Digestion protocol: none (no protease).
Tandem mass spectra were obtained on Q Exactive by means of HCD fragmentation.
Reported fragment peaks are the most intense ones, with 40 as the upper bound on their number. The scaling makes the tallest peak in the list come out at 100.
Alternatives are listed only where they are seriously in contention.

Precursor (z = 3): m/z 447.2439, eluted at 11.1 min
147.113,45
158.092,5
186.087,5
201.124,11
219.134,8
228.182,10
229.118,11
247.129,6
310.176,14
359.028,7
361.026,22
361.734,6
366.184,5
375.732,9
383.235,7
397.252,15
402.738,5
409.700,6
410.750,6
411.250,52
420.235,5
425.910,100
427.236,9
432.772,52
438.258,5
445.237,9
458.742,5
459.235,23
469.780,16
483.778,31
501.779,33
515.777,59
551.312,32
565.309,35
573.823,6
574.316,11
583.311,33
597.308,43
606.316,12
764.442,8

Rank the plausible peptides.
RVM(+15.99)GDRSVLYK (prob. 99%)

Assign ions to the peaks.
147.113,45 y1+
158.092,5 none
186.087,5 none
201.124,11 none
219.134,8 none
228.182,10 a2+
229.118,11 none
247.129,6 none
310.176,14 y2+
359.028,7 none
361.026,22 none
361.734,6 none
366.184,5 b6++
375.732,9 none
383.235,7 y6++
397.252,15 none
402.738,5 none
409.700,6 b7++
410.750,6 none
411.250,52 none
420.235,5 none
425.910,100 prec-CH4SO+++
427.236,9 none
432.772,52 none
438.258,5 none
445.237,9 none
458.742,5 none
459.235,23 b8++
469.780,16 none
483.778,31 none
501.779,33 none
515.777,59 b9++
551.312,32 none
565.309,35 none
573.823,6 none
574.316,11 none
583.311,33 y10-H2O++
597.308,43 b10++
606.316,12 none
764.442,8 none

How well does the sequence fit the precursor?
The mass error is +1.5 ppm, as the calculated m/z is 447.2432.

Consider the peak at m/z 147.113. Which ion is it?
m/z 147.113 is y1+: the last residue (K), charge 1+.

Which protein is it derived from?
ER membrane protein complex subunit 1 (EMC1, Q8N766), residues 724 to 734.